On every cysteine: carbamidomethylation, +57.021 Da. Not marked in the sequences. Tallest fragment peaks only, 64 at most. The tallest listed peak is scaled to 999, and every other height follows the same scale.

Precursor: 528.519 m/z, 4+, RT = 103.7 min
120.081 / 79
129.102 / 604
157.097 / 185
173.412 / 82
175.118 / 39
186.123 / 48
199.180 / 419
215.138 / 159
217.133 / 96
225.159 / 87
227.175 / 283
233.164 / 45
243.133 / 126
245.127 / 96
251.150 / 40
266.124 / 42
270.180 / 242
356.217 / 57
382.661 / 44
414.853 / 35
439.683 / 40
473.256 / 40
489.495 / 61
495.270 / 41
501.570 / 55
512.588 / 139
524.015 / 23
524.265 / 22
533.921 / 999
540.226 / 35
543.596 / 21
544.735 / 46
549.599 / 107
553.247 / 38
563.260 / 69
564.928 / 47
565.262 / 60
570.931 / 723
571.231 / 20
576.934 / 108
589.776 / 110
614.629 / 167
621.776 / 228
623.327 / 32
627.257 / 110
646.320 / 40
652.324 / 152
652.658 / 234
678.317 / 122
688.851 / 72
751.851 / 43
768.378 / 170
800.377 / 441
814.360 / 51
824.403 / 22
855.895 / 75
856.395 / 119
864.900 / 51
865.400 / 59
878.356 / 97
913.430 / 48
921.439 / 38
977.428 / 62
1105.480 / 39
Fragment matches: y1 +R 175.118, y4 +SM[Oxidation]M 540.226, y5 +S 627.257, y6 2+ +H 382.661, y8 +GG 878.356, y8 2+ 439.683, y9 +V 977.428, y10 +Q 1105.480, y10 2+ 553.247, y11 2+ +H 621.776, y11 3+ 414.853, y12 2+ +I 678.317, y13 2+ +F 751.851, y13 3+ 501.570, y14 2+ +P 800.377, y14 3+ 533.921, y15 2+ +E 864.900, y15 3+ 576.934, y16 2+ +L 921.439, y16 3+ 614.629, y17 3+ +L 652.324, y17 4+ 489.495, b2 +GV 157.097, b3 +L 270.180, b18 3+ 646.320, y5-CH4SO 563.260, y8-CH4SO 814.360, y9-CH4SO 913.430, y10-NH3 2+ 544.735, y11-CH4SO 2+ 589.776, y14-CH4SO 2+ 768.378, y15-H2O 2+ 855.895, a2 129.102, parent-H2O 4+ 524.015, parent-NH3 4+ 524.265, int(LL-CO) 199.180, int(LE-CO) 215.138, int(PF-CO) 217.133, int(LL) 227.175, int(LE) 243.133, int(PF) 245.127, int(IH) 251.150, int(HQ) 266.124, int(LLE) 356.217, int(PFIH) 495.270, int(PFIHQ) 623.327, imm(F) 120.081, y17 3+ M+1 652.658, y15-H2O 2+ M+1 856.395, y15 2+ M+1 865.400
Match: GVLLEPFIHQVGGHSSM[Oxidation]MR
How sure: low, 50%
Could also be: GVLLEPFIHQVGGHSSMM[Oxidation]R [low, 50%]
These differ only in where the modification sits.
Protein match: Inositol hexakisphosphate kinase 1 (IP6K1, Q92551)
Protein positions: 23-41
Neutral mass: 2110.047 Da

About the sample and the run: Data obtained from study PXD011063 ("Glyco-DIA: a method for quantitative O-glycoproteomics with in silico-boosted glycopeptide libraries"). This one is from Homo sapiens. Sample conditions: material: cells; extract: tryptic digest, VVA lectin enrichment (Tn glycopeptides). The digestion used trypsin. Peptides were fragmented with HCD and the spectra were recorded on Orbitrap Fusion.